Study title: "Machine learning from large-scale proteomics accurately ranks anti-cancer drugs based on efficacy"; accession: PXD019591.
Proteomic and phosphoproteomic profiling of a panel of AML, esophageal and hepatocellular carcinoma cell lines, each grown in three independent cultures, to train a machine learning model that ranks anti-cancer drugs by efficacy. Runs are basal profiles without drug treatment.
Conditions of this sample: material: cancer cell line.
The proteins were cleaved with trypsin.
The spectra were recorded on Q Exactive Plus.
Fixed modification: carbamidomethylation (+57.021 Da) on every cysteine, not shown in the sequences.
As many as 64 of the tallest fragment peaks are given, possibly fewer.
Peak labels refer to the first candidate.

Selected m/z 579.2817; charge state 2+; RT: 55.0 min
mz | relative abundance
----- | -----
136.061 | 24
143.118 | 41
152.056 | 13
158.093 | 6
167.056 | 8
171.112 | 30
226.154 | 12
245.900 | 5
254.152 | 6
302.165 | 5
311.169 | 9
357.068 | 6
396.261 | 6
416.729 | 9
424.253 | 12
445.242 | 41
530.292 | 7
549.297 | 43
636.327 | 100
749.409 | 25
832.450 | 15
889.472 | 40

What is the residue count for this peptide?
Residue count: 11.

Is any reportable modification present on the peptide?
Yes. Present: phosphorylation on T4.

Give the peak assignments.
* 636.33 = y6
* 549.30 = y5
* 445.24 = y4-NH3
* 143.12 = a2
* 889.47 = y9-H3PO4
* 171.11 = b2
* 749.41 = y7
* 832.45 = y8-H3PO4
* 424.25 = b5-H3PO4
* 311.17 = b4-H3PO4
* 416.73 = y8-H3PO4^2+
* 530.29 = p-H3PO4^2+
* 158.09 = y1-NH3

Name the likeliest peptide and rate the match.
GLGT(ph)LSSSLSR - 99%

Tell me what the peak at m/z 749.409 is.
It is y7 at m/z 749.409: the last 7 residues (LSSSLSR), charge 1+.